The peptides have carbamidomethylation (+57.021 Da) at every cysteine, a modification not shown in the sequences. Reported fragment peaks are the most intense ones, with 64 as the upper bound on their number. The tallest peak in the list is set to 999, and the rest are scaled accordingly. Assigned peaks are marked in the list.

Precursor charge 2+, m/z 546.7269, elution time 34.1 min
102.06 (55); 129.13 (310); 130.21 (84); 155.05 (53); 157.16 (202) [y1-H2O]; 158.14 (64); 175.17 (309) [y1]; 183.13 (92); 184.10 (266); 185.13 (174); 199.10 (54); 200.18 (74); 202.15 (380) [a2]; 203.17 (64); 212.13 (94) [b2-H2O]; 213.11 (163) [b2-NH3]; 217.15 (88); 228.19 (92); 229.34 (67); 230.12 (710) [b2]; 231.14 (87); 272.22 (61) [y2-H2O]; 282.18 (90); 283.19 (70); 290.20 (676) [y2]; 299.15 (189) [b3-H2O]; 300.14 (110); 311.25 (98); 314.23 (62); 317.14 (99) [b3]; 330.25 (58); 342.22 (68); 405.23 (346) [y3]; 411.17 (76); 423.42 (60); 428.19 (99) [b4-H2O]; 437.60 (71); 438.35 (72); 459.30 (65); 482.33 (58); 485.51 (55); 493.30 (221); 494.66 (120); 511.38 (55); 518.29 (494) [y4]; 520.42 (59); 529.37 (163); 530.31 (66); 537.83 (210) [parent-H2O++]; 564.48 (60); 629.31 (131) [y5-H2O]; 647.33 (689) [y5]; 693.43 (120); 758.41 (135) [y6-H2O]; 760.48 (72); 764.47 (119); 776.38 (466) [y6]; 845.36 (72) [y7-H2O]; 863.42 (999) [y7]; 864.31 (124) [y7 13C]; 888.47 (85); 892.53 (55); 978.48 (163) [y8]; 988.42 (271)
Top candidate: NDSEELDDR
ID confidence: 99%
Mods: none
Formula: C41H65N13O22
Calculated mass: 1091.4367 Da
Precursor error: +2.3 ppm
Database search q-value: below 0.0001
Order not fixed by the main ion series: none

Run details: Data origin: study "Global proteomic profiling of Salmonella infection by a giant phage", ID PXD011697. Taxon: Salmonella phage SPN3US. Sample details: material: cells; medium: M9CA medium with glucose. Protein digestion was performed with trypsin. The peptides were measured on Orbitrap Fusion Lumos. Expect fragment mass errors of up to 0.5 m/z.